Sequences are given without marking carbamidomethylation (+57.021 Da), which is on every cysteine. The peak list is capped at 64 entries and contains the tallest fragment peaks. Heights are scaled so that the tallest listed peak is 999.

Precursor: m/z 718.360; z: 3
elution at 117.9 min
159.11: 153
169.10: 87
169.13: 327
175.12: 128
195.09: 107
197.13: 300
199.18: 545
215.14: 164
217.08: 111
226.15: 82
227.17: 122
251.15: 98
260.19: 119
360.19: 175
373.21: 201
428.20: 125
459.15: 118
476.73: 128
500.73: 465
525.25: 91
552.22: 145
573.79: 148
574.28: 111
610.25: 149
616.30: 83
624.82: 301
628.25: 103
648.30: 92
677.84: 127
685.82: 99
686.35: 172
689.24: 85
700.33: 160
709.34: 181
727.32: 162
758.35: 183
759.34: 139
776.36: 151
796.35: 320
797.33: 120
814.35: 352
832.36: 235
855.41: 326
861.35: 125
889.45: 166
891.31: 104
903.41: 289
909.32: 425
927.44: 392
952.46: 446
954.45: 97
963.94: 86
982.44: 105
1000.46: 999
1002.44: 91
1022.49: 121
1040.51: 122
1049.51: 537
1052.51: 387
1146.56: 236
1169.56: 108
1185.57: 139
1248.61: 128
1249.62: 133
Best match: LIPKEDQESLPADENTPEK, strong
Elemental formula: C92H149N23O36 | Theoretical neutral mass: 2152.0536 Da | Bonds covered: 6 of 18 | Source protein: Recoverin (rcvrn2, Q6PC38) | Position in protein: 132-150 | Protein's organism: Danio rerio | Measured neutral mass: 2152.058 Da | Residues the ladder does not order: P3-S9, D13-T16, P17-K19
Fragment assignments:
1000.46,y(9)
199.18,a(2)
500.73,y(9)++
814.35,y(7)-H2O
903.41,y(8)
832.36,y(7)
373.21,y(3)
727.32,int(PKEDQE)
700.33,y(6)-NH3
227.17,b(2)
1040.51,b(9)
1022.49,b(9)-H2O
982.44,y(9)-H2O
628.25,int(PADENT)
963.94,y(17)++

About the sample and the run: The sample was taken from Danio rerio. The sample: material: whole brain homogenate. The proteins underwent trypsin digestion. The measurements were made on Q Exactive.